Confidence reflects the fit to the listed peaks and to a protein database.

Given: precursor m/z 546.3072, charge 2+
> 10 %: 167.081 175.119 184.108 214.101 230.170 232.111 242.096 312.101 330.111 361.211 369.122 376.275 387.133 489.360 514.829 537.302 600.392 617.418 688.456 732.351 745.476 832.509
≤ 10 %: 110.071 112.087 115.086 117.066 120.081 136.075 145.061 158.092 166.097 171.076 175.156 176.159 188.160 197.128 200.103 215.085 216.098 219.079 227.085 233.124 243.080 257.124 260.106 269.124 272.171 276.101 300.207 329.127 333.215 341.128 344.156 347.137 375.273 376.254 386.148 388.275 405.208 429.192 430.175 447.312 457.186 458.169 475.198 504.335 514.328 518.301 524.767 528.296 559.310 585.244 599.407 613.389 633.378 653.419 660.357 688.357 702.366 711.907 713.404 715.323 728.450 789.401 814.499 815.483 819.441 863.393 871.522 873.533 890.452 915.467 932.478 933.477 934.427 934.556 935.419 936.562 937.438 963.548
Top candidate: QMSGAQIK[+229.1629] - 99%
Mods: a TMT 6/10/11-plex tag on K8
Chemical formula: C43[13C]4H83N12[15N]O14S
Precursor error: -0.8 ppm
Intensity explained: 59%
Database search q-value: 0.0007
Assigned peaks:
376.275	y1
489.360	y2
832.509	y6
230.170	tag ion
617.418	y3
600.392	y3-NH3
387.133	b4-NH3
745.476	y5
232.111	a2
537.302	prec-H2O(2+)
242.096	b2-H2O
688.456	y4
330.111	b3-NH3
243.080	b2-NH3
216.098	internal SGA
260.106	b2
458.169	b5-NH3
344.156	internal SGAQ
200.103	internal AQ
145.061	internal SG
585.244	b6-H2O
329.127	b3-H2O
347.137	b3
386.148	b4-H2O
963.548	y7
257.124	internal GAQ
599.407	y3-H2O
457.186	b5-H2O
728.450	y5-NH3
815.483	y6-NH3
117.066	internal SG-CO
814.499	y6-H2O
475.198	b5
219.079	internal MS
276.101	internal MSG

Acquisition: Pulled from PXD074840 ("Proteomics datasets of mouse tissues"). Source organism: Mus musculus. Tissue-resolved proteome and N-glycoproteome atlas of adult male and female C57BL/6N mice across many tissues. Each tissue was analysed as a TMT 11-plex set of five males and five females plus a pooled reference. The sample: strain: C57BL/6N; sex: male and female mixed in TMT set. Digest: trypsin. Fragmentation by HCD; spectra measured on Orbitrap Exploris 240.